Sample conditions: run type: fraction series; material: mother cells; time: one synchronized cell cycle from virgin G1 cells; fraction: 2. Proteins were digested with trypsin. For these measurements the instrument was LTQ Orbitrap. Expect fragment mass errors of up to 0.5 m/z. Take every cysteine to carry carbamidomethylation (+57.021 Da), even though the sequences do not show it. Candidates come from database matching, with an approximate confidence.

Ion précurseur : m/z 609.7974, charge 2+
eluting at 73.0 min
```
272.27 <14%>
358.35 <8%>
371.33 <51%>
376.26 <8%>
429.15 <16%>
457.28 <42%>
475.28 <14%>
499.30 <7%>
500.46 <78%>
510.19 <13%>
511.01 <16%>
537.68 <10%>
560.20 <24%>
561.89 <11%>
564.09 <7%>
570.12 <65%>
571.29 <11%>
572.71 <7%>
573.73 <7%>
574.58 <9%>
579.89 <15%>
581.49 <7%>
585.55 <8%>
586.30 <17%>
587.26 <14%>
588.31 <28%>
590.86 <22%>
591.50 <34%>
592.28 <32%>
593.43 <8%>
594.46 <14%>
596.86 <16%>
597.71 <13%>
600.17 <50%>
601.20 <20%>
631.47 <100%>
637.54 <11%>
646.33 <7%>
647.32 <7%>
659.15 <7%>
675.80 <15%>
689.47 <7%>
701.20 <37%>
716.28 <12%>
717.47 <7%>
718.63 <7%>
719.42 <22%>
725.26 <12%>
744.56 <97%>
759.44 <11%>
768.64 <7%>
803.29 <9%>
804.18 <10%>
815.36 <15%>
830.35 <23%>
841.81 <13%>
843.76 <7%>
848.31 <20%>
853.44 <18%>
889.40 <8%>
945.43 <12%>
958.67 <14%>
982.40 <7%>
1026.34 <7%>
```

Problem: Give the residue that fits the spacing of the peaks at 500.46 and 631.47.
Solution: Between the peaks lies a gap of 131.01, matching methionine (M), for which the residue mass is 131.04.

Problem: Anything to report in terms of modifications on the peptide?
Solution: The answer is no.

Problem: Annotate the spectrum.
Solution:
358.35	b3-H2O
371.33	y3
376.26	b3
457.28	b4-H2O
475.28	b4
500.46	y4
588.31	b5
631.47	y5
719.42	b6
744.56	y6
830.35	b7-H2O
843.76	y7
848.31	b7
945.43	b8
958.67	y8

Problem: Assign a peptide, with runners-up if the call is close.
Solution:
1. EMDVLMEPVR (secure)

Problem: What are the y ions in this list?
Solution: y3, y4, y5, y6, y7 and y8.

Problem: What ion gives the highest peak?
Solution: The signal at m/z 631.47 corresponds to y5, namely the last 5 residues (MEPVR), charge 1+.